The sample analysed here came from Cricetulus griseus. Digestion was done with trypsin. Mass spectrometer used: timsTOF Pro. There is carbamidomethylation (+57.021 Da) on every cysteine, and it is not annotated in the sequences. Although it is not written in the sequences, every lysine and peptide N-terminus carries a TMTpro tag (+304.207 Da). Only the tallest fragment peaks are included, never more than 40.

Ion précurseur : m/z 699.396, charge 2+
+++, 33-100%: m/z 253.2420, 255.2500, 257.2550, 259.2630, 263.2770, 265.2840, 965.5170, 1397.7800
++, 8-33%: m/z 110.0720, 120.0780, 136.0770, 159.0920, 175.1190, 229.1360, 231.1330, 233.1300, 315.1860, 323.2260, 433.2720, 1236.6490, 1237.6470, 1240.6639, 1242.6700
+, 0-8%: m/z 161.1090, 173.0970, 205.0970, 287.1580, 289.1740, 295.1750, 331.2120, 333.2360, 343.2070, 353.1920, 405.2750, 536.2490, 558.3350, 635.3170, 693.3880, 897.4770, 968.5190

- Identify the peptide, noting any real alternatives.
  QPYFGAVVGR
How sure: 0.99
Alternative assignments: n/a

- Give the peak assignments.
  imm. Y	136.0770
y(1)	175.1190
y(3)	331.2120
a(1)	405.2750
b(1)	433.2720
y(6)	558.3350
b(3)	693.3880
b(5)	897.4770
y(9)	965.5170
b(6)	968.5190
precursor	1397.7800

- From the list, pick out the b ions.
  b1, b3, b5 and b6.

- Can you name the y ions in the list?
  y1, y3, y6 and y9.

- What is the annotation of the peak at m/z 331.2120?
  m/z 331.2120 = y(3); the last 3 residues (VGR), charge 1+.

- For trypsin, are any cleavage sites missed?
  Count: 0.